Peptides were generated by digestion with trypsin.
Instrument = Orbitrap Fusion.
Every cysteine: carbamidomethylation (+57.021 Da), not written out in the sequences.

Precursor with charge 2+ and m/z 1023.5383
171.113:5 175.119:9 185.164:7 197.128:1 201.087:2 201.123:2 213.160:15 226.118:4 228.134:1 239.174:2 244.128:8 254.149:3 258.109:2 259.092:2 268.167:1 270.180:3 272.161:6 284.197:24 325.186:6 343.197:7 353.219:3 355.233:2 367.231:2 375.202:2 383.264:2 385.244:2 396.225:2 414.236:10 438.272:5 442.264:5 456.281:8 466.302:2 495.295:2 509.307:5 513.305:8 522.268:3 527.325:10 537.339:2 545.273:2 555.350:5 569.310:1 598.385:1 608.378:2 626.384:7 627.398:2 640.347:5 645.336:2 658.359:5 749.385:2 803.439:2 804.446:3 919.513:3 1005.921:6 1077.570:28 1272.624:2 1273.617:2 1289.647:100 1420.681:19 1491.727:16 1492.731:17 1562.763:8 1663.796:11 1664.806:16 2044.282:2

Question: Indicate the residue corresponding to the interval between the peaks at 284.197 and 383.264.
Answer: Subtraction gives 99.067, which matches the residue mass of valine (V) (99.068).

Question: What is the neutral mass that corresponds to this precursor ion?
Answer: 2045.062 Da, calculated as (m/z − 1.00728) × 2.

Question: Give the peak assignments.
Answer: 175.119: y1 +R, 375.202: y3 +AE, 522.268: y4 +F, 749.385: y6 +NL, 919.513: y8 +GL, 1077.570: y10 +GT, 1289.647: y12 +PD, 645.336: y12++, 1420.681: y13 +M, 1491.727: y14 +A, 1562.763: y15 +A, 1663.796: y16 +T, 213.160: b2 +IV, 284.197: b3 +A, 383.264: b4 +V, 555.350: b6 +TA, 626.384: b7 +A, 1272.624: y12-NH3, 466.302: b5-H2O, 537.339: b6-H2O, 608.378: b7-H2O, 185.164: a2, 171.113: int(VA), 201.087: int(AE), 201.123: int(VT), 226.118: int(TAA-H2O), 228.134: int(LN), 244.128: int(TAA), 254.149: int(AVT-H2O), 270.180: int(VAV), 272.161: int(AVT), 343.197: int(AVTA), 1273.617: y12-NH3 13C, 1492.731: y14 13C, 1664.806: y16 13C

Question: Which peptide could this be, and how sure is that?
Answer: IVAVTAAMPDGTGLNLFAER
P(correct): 99%

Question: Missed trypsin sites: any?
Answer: Missed cleavages: none.

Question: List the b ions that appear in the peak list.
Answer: b2, b3, b4, b6 and b7.

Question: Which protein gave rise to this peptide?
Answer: 1-deoxy-D-xylulose-5-phosphate synthase (dxs, Q5LX42, Ruegeria pomeroyi), residues 344 to 363.

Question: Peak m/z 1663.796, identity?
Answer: m/z 1663.796 is assigned as y16, that is, the last 16 residues (TAAMPDGTGLNLFAER), charge 1+.